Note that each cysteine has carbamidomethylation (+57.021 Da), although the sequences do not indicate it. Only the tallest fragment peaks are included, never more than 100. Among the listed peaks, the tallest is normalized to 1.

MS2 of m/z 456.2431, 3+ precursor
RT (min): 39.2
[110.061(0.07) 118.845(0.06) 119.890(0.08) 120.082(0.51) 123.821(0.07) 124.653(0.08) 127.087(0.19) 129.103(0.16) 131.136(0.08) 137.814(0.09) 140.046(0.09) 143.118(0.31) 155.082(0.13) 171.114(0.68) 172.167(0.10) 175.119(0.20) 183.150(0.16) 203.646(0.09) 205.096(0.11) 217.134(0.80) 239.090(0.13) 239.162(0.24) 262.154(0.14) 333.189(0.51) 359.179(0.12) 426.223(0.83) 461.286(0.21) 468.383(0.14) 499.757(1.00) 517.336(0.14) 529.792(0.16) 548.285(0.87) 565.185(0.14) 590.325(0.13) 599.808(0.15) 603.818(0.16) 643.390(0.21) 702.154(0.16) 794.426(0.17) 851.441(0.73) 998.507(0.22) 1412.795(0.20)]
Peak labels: y1 (175.119); y2 (262.154); y3 (333.189); y4 (461.286); y5 (590.325); y7 (794.426); y8 (851.441); y8 2+ (426.223); y9 (998.507); y9 2+ (499.757); y10 2+ (548.285); b2 (171.114); a2 (143.118); int FG (205.096); imm(F) (120.082)
Hits:
1. VATPFGGFEKASR (99%)
Chemical formula: C62H95N17O18 | Calculated mass: 1365.7041 Da | Cleavages seen: 10 of 12 | Measured neutral mass: 1365.707 Da | Order taken from the database: V1-A2, G7-F8

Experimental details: The sample was obtained from Homo sapiens. The proteins were cleaved with trypsin. These are HCD spectra.